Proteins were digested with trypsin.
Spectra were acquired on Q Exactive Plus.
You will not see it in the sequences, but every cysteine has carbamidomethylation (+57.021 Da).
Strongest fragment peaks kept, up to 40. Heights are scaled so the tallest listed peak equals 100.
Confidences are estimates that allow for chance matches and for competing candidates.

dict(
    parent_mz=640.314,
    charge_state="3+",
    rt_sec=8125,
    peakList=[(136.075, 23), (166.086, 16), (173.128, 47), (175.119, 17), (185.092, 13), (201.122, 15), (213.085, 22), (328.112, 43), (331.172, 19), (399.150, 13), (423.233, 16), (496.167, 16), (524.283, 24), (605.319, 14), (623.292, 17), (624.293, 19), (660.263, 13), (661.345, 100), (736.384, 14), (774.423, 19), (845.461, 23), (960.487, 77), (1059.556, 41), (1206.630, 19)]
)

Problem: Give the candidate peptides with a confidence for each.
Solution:
1. LSPDDANFVDAIHTFTR, 99%

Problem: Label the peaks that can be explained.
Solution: 173.128 = a2, 175.119 = y1, 185.092 = internal SP, 201.122 = b2, 213.085 = internal PD, 328.112 = internal PDD, 331.172 = y5^2, 399.150 = internal PDDA, 423.233 = y3, 524.283 = y4, 660.263 = internal PDDANF, 661.345 = y5, 774.423 = y6, 845.461 = y7, 960.487 = y8, 1059.556 = y9, 1206.630 = y10

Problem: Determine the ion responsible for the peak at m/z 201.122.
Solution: At m/z 201.122: b2, corresponding to the first 2 residues (LS), charge 1+.

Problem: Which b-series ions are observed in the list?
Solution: b2.

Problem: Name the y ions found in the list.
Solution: y1, y3, y4, y5, y6, y7, y8, y9 and y10.

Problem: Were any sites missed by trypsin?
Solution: No missed sites.